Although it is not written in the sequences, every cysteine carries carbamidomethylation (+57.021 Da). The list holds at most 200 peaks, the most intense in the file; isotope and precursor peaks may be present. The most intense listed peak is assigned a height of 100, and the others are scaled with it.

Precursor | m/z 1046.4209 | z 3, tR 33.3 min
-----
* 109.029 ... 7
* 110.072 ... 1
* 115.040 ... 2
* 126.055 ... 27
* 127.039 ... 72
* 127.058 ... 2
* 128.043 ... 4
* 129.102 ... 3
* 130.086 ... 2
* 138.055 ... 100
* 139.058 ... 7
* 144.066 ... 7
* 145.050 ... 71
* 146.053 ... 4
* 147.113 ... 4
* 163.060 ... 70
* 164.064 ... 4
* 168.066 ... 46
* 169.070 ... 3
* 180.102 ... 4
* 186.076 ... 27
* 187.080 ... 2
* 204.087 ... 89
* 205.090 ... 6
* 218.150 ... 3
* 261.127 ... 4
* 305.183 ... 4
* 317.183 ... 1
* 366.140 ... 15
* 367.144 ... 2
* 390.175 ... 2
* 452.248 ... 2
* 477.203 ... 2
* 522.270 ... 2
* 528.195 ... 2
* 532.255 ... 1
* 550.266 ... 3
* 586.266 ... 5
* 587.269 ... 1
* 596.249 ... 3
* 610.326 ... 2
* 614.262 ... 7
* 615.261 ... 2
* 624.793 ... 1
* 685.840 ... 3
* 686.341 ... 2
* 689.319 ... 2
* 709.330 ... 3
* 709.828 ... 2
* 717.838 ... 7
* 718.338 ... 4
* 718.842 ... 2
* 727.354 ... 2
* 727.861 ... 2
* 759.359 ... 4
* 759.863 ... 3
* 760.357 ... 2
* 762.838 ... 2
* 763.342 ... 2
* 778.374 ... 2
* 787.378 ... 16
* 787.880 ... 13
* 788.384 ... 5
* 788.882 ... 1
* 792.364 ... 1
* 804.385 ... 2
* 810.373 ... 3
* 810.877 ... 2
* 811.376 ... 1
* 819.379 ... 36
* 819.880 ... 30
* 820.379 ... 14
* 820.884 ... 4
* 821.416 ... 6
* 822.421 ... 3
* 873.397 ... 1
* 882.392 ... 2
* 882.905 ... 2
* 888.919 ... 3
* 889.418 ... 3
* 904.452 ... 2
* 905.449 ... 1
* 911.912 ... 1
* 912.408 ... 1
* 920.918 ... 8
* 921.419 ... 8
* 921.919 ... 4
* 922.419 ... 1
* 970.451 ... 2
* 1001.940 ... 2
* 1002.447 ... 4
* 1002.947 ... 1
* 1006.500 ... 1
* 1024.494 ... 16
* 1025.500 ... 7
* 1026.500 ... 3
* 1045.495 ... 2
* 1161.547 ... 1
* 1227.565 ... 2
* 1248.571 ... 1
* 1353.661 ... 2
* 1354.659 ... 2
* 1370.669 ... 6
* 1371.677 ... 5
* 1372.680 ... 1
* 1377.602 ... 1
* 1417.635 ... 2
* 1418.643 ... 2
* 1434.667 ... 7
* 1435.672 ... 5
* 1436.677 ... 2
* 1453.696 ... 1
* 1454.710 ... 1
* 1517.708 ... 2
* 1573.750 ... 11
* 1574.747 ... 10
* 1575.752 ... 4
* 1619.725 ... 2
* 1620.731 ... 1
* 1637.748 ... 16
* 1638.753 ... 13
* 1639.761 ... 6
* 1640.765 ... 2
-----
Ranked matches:
* IM[Oxidation]ESHPN[Glycan:HexNAc2Hex8]GTFSAK (prob. 90%)
Modified residues: oxidation on M2 and an N-glycan of composition HexNAc2Hex8 on N7; Error: -0.4 ppm; Intensity explained: 55%; Bond coverage: 9 of 12; Neutral mass: 3136.241 Da; Stretches of unproven order: I1-M2, P6-N7, G8-T9
Identified fragments: 110.072 is immonium H, 129.102 is y1-H2O, 130.086 is y1-NH3, 138.055 is HexNAc fragment oxonium, 139.058 is HexNAc fragment oxonium 13C, 144.066 is HexNAc fragment oxonium, 147.113 is y1, 168.066 is HexNAc-2H2O oxonium, 169.070 is HexNAc-2H2O oxonium 13C, 186.076 is HexNAc-H2O oxonium, 187.080 is HexNAc-H2O oxonium 13C, 204.087 is HexNAc oxonium, 205.090 is HexNAc oxonium 13C, 218.150 is y2, 261.127 is b2, 305.183 is y3, 366.140 is HexHexNAc oxonium, 367.144 is HexHexNAc oxonium 13C, 390.175 is b3, 452.248 is y4, 477.203 is b4, 528.195 is Hex2HexNAc oxonium, 550.266 is b5-CH4SO, 586.266 is a5, 587.269 is a5 13C, 596.249 is b5-H2O, 610.326 is y6, 614.262 is b5, 615.261 is b5 13C, 717.838 is Y0(2+), 718.338 is Y0(2+) 13C, 718.842 is Y0(2+) 13C2, 804.385 is y8-NH3, 819.379 is Y1(2+), 819.880 is Y1(2+) 13C, 820.379 is Y1(2+) 13C2, 820.884 is Y1(2+) 13C3, 821.416 is y8, 822.421 is y8 13C, 920.918 is Y2(2+), 921.419 is Y2(2+) 13C, 921.919 is Y2(2+) 13C2, 922.419 is Y2(2+) 13C3, 1001.940 is Y3(2+), 1002.447 is Y3(2+) 13C, 1002.947 is Y3(2+) 13C2, 1434.667 is Y0, 1435.672 is Y0 13C, 1436.677 is Y0 13C2, 1637.748 is Y1, 1638.753 is Y1 13C, 1639.761 is Y1 13C2, 1640.765 is Y1 13C3

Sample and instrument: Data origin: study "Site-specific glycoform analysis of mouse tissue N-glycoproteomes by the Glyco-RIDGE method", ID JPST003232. Sample species: Mus musculus. The study maps site-specific N-glycoforms across six mouse tissues (kidney, liver, pancreas, spleen, stomach, testis) to compare glycan heterogeneity between tissues. It uses an MS1-based glycopeptide detection method (Glyco-RIDGE). Glycopeptides were desialylated and some were fractionated on reversed-phase (ODS) before LC-MS. Experimental condition: material: spleen. Protease used: trypsin. The instrument used was LTQ Orbitrap Velos.